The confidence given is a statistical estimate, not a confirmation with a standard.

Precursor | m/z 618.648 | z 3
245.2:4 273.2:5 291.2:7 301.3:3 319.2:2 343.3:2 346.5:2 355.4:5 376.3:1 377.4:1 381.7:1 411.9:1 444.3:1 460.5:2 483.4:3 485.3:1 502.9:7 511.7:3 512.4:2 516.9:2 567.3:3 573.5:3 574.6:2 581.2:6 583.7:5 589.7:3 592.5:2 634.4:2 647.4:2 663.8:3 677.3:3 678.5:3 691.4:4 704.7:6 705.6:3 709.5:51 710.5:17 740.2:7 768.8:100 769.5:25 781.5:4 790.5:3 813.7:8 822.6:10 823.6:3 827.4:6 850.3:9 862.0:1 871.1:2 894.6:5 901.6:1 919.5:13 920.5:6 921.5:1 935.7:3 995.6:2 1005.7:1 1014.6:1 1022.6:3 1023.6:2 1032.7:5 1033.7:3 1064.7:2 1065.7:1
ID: [Acetyl]-IYGADDIELLPEAQHK (0.85)
Modified residues: acetylation on the N-terminus
Molecular formula: C83H128N20O28
Theoretical neutral mass: 1852.9207 Da
Matched intensity: 65%
Cleavages seen: 9 of 15
Fragment assignments:
291.2,a2
301.3,b2-H2O
319.2,b2
483.4,y4
516.9,b9(2+)
573.5,b10(2+)
677.3,b6
691.4,y6-H2O
709.5,y6
710.5,y6 13C
740.2,y13(2+)
768.8,y14(2+)
790.5,b7
822.6,y7
823.6,y7 13C
850.3,y15(2+)
919.5,b8
920.5,b8 13C
935.7,y8
1032.7,b9
1033.7,b9 13C
1064.7,y9
1065.7,y9 13C

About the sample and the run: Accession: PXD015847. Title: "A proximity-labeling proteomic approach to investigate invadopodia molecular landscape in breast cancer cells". Sample: Homo sapiens. The sample: strain: MDA-MB-231; material: cells; extract: avidin pulldown of biotinylated proteins. Peptides were produced with trypsin as the protease. Instrument of acquisition: LTQ Orbitrap Velos. Fragment masses are of low resolution, good to about 0.5 m/z.